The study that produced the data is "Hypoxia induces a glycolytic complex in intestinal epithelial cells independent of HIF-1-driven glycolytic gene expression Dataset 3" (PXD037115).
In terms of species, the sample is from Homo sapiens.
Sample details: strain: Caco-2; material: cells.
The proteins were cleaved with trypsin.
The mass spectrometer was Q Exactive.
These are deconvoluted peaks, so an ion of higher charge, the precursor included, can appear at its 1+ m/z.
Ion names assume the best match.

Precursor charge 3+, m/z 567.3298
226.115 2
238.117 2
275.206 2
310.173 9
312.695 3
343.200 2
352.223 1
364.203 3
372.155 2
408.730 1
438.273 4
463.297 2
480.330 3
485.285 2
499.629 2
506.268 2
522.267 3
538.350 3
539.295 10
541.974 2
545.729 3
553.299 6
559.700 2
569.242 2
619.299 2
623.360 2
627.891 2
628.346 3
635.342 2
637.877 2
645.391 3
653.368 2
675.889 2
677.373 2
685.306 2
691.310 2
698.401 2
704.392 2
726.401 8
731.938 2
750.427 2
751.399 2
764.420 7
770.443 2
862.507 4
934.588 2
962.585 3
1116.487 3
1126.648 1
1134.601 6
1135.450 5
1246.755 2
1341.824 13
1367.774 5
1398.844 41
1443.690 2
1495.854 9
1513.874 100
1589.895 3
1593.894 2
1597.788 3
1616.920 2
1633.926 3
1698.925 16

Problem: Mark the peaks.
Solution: y2 (310.173); int VDK (343.200); y3 (438.273); int PIRL (480.330); y4 (553.299); y5-NH3 (635.342); y7 (862.507); y11 (1341.824); y12 (1398.844); y13-H2O (1495.854); y13 (1513.874)

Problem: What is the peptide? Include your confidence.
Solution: {"SVDGPIRLPIVDKYK": "99%"}

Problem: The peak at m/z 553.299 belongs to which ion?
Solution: The signal at m/z 553.299 corresponds to y4, namely the last 4 residues (DKYK), charge 1+.

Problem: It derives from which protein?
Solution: Eukaryotic peptide chain release factor GTP-binding subunit ERF3A (GSPT1, P15170), residues 297 to 311.

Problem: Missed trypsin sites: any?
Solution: Total missed: 2 (after R7 and K13).

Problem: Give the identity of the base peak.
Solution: The annotation at m/z 1513.874 is y13, which stands for the last 13 residues (DGPIRLPIVDKYK), charge 1+.